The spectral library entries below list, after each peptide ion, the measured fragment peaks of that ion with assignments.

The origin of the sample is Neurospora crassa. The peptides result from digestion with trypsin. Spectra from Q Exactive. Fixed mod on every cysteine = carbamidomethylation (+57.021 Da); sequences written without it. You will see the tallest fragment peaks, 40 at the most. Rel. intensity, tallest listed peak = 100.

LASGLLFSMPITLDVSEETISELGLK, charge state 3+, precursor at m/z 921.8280
120.081 15 imm. F
129.102 28 y1-H2O
130.086 27 y1-NH3
147.113 49 y1
183.149 46 internal-PI-CO
184.073 24
185.129 15 b2
187.108 22 internal-VS
187.144 28 internal-IT-CO
211.144 30 internal-PI
215.139 35 internal-IT
217.082 33 internal-SE
258.145 27 internal-SGL
260.197 16 y2
294.180 43 internal-PIT-H2O
312.191 31 internal-PIT
317.218 64 y3
329.182 24 b4
330.164 51 internal-TLD
346.123 16 internal-SEE
353.220 20
371.226 22 y7-H2O++
397.242 21
414.272 25 a5
430.302 61 y4
442.264 42 b5
540.303 78 internal-PITLD
555.351 29 b6
559.345 29 y5
589.335 16
642.324 22
646.377 100 y6
755.414 17
759.464 40 y7
771.441 16 b8-H2O
860.509 47 y8
902.479 20 b9-H2O
989.551 45 y9
1118.599 23 y10
1205.625 62 y11
Probability correct: 0.99

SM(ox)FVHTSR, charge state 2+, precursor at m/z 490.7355
110.072 68 imm. H
112.087 8 imm. R-NH3
120.081 52 imm. F
129.102 39
130.086 9
136.039 16
136.076 100
143.081 36
147.113 20
154.050 34
158.092 17 y1-NH3
171.076 22 b2-CH4SO
175.119 62 y1
181.109 17
193.097 26
200.038 12
201.123 13
209.103 32
217.134 9
219.149 14
226.155 16
235.075 47 b2
239.114 12 internal-HT
244.165 60
245.127 17 y2-NH3
250.632 26 y4++
255.145 9
262.150 13 y2
318.145 17 b3-CH4SO
363.198 33 y3
382.142 14 b3
384.203 10 internal-FVH
414.246 18
473.250 14
482.244 14 y4-H2O
483.234 9 y4-NH3
500.257 73 y4
599.326 50 y5
729.355 11
746.394 62 y6
Probability correct: 0.99

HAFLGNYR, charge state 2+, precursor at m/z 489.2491
101.071 7
110.072 100 imm. H
112.087 8 imm. R-NH3
115.087 6
116.071 6
120.081 16 imm. F
129.102 45
130.087 13
136.076 20 imm. Y
136.087 6
144.081 5
147.113 18
158.092 15 y1-NH3
159.092 6
169.097 6
173.129 6
175.119 60 y1
181.108 27 a2
185.165 5
187.144 7
201.124 8
204.134 5
209.104 30 b2
212.103 6
215.139 13
223.155 7
229.130 9
244.165 14
257.161 6
260.198 5
321.155 6 y2-NH3
338.158 11 b3-H2O
419.204 9
463.752 6
470.272 8
509.246 8 y4
590.326 9
622.330 9 y5
769.398 26 y6
840.437 24 y7
Probability correct: 0.99